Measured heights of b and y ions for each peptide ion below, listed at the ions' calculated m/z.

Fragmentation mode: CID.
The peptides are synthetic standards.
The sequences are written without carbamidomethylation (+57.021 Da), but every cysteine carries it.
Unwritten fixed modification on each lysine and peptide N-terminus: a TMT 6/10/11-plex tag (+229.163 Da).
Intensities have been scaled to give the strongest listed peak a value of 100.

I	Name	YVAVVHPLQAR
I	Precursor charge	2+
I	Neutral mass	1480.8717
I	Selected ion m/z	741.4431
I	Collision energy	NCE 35
(246.156,2) y2 / (374.215,3) y3 / (393.234,57) b1 / (410.743,1) y7 2+ / (449.771,7) b6 2+ / (460.277,1) y8 2+ / (487.299,3) y4 / (492.302,44) b2 / (498.297,5) b7 2+ / (554.839,8) b8 2+ /
(563.339,66) b3 / (584.352,63) y5 / (618.869,25) b9 2+ / (654.387,18) b10 2+ / (662.407,84) b4 / (721.410,85) y6 / (761.476,77) b5 / (820.479,100) y7 / (898.535,40) b6 / (919.547,40) y8 /
(990.584,83) y9 / (995.588,2) b7 / (1089.653,56) y10 / (1108.672,4) b8 / (1236.730,9) b9 / (1307.767,16) b10

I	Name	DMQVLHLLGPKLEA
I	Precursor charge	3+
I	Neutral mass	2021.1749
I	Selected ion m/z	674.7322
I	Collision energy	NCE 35
(345.197,2) b1 / (393.750,1) y5 2+ / (422.260,3) y6 2+ / (476.238,4) b2 / (477.257,93) b6 2+ / (533.799,72) b7 2+ / (590.341,38) b8 2+ / (603.874,8) y9 2+ / (604.296,16) b3 / (618.852,60) b9 2+ /
(660.416,1) y10 2+ / (689.440,1) y4 / (703.365,19) b4 / (786.492,44) y5 / (816.449,58) b5 / (839.500,3) y13 2+ / (843.514,100) y6 / (846.008,8) b11 2+ / (953.508,6) b6 / (956.598,52) y7 /
(1066.592,1) b7 / (1069.682,14) y8 / (1206.741,2) y9

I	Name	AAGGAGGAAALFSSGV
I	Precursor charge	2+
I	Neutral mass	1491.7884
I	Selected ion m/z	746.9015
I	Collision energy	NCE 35
(262.140,3) y3 / (301.207,7) b1 / (349.172,22) y4 / (372.244,10) b2 / (429.266,2) b3 / (486.287,3) b4 / (496.240,42) y5 / (557.324,15) b5 / (609.324,33) y6 / (614.346,7) b6 /
(671.367,15) b7 / (680.361,28) y7 / (813.442,37) b9 / (822.436,3) y9 / (879.457,3) y10 / (884.479,63) b10 / (936.479,12) y11 / (997.563,100) b11 / (1007.516,2) y12 / (1064.537,2) y13 /
(1121.559,8) y14 / (1144.631,63) b12 / (1192.596,10) y15 / (1231.663,8) b13

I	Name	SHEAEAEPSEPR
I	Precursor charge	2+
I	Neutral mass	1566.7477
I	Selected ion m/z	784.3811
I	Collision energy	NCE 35
(272.172,53) y2 / (317.202,6) b1 / (401.214,2) y3 / (427.714,4) b6 2+ / (454.261,13) b2 / (492.235,3) b7 2+ / (583.304,34) b3 / (584.278,2) b9 2+ / (585.299,100) y5 / (626.284,10) y11 2+ /
(654.341,14) b4 / (714.342,4) y6 / (854.421,11) b6 / (914.421,9) y8 / (983.463,93) b7 / (985.458,31) y9 / (1114.501,9) y10 / (1167.548,2) b9 / (1251.560,7) y11 / (1296.591,55) b10 /
(1393.643,1) b11

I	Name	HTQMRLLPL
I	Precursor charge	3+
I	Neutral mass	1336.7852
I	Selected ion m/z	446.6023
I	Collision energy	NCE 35
(229.155,18) y2 / (298.671,2) b3 2+ / (364.192,2) b4 2+ / (367.229,3) b1 / (498.784,4) b6 2+ / (555.326,100) b7 2+ / (742.464,2) y6